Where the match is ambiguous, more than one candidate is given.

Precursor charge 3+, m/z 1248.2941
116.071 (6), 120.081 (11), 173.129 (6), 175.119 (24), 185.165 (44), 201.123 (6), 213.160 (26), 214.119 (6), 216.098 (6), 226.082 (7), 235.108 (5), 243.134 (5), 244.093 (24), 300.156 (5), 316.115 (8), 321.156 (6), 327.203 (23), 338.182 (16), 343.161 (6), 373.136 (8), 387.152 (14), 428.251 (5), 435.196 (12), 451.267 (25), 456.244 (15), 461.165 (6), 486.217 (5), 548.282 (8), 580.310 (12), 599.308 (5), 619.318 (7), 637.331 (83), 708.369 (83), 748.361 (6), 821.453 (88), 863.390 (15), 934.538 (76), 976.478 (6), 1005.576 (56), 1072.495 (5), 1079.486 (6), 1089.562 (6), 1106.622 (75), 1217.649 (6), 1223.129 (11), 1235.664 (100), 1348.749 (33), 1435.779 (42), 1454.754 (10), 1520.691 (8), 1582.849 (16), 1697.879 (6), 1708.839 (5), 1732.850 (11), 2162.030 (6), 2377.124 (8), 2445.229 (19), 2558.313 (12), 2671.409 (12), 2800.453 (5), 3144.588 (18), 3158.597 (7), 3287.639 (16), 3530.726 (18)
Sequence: IVNEE(me)TNEELIRYDLAEDFSIETAIIAGELYR
Estimated confidence: favoured, 80%
Not ruled out: IVNEETNE(me)ELIRYDLAEDFSIETAIIAGELYR, outside chance, 5%; something else, outside chance, 15%
Positional isomers that this scan does not fully resolve.
From protein: General stress protein 16U (yceD, P80875)
Protein positions: 132-163
Taxon: Bacillus subtilis
Measured neutral mass: 3741.860 Da
Annotation (first sequence):
175.12 y1
338.18 y2
451.27 y3
580.31 y4
637.33 y5
708.37 y6
821.45 y7
934.54 y8
1005.58 y9
1106.62 y10
1235.66 y11
1348.75 y12
1435.78 y13
1582.85 y14
1697.88 y15
2445.23 y21
1223.13 y21²⁺
2558.31 y22
2671.41 y23
2800.45 y24
3144.59 y27
3287.64 y28
1708.84 y29²⁺
3530.73 y30
213.16 b2
327.20 b3
456.24 b4
599.31 b5
1454.75 b12
1732.85 b14
321.16 y2-NH3
619.32 y5-H2O
1217.65 y11-H2O
2377.12 b20-H2O
185.17 a2
428.25 a4
173.13 SI-CO internal
201.12 SI internal
214.12 VN internal
216.10 TN internal
226.08 NE-H2O internal
235.11 FS internal
243.13 EL internal
244.09 NE internal
300.16 DLA internal
316.12 AED internal
343.16 VNE internal
373.14 NEE internal
387.15 NEE(me) internal
435.20 RYD internal
486.22 VNEE(me) internal
548.28 IRYD internal
120.08 Imm-F

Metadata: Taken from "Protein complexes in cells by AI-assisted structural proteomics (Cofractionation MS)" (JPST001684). Material from Bacillus subtilis subsp. subtilis str. 168 was analysed. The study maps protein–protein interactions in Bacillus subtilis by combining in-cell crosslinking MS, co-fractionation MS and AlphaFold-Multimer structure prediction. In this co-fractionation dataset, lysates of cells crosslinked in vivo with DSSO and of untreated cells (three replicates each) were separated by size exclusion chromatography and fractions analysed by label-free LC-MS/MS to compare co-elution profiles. Sample details: strain: 168. Proteolysis: trypsin. The instrument was Q Exactive.